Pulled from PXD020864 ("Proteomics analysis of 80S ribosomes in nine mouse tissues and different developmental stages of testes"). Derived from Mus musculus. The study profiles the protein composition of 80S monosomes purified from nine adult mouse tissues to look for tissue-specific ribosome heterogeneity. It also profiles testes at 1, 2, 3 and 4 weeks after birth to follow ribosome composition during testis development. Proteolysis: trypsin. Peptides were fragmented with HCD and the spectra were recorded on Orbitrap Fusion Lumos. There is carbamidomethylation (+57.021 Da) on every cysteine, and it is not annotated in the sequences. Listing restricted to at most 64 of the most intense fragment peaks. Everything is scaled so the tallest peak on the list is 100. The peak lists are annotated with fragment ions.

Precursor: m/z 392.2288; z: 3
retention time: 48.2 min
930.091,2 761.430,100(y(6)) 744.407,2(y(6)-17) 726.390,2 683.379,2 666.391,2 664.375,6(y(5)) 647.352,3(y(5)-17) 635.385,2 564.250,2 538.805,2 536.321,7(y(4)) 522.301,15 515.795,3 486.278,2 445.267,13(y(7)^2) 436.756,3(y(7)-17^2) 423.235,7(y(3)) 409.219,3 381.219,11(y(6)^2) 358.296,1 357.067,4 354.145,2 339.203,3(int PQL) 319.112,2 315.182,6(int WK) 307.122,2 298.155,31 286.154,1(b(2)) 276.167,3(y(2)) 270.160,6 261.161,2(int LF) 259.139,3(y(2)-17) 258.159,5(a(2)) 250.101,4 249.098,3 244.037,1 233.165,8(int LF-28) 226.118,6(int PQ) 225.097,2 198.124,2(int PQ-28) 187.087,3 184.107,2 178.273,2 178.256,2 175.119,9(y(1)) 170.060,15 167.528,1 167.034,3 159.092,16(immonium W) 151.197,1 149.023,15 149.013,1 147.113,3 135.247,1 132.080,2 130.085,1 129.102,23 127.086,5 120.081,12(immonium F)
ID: VWKPQLFTR [very strong, 99%]
Modified residues: none
Formula: C57H87N15O12
Calculated monoisotopic mass: 1173.6659 Da
Share of listed intensity explained: 57%
Bond coverage: 7 of 8
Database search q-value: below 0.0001
Protein match: Large ribosomal subunit protein bL28m (Mrpl28, Q9D1B9)
Position in protein: 104-112
Neutral mass: 1173.665 Da